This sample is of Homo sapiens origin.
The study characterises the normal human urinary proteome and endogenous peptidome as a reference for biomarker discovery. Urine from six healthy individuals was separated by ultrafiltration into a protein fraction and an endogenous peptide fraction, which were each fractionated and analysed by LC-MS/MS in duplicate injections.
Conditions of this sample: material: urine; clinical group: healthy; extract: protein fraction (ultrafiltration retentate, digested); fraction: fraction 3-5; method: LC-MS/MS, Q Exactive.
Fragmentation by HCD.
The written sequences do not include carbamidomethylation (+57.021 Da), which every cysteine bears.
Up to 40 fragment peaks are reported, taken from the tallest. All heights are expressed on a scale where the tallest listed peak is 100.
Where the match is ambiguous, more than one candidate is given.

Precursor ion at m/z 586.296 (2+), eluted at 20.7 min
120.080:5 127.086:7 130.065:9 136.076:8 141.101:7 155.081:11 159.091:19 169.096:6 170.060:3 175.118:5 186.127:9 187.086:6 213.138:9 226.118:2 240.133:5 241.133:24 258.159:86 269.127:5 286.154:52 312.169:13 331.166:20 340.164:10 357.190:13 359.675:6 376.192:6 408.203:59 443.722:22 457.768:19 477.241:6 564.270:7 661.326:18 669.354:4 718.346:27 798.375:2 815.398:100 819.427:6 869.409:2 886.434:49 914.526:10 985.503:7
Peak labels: 175.12 is y1; 376.19 is y4; 477.24 is y5; 564.27 is y6; 661.33 is y7; 331.17 is y7++; 718.35 is y8; 359.68 is y8++; 815.40 is y9; 408.20 is y9++; 886.43 is y10; 443.72 is y10++; 985.50 is y11; 286.15 is b2; 357.19 is b3; 798.38 is y9-NH3; 869.41 is y10-NH3; 258.16 is a2; 127.09 is internal PG-CO; 141.10 is internal AP-CO; 155.08 is internal PG; 169.10 is internal AP; 226.12 is internal APG; 159.09 is imm W
Potential peptides:
* WVAPGPSTGSGR - high, 99%
Modifications: none | Cleavages seen: 9 of 11 | Protein match: Cyclic AMP-responsive element-binding protein 3-like protein 3 (CREB3L3, Q68CJ9) | Residues: 440-451 | Species: Homo sapiens | Measured neutral mass: 1170.577 Da | Order not fixed by the main ion series: G9-G11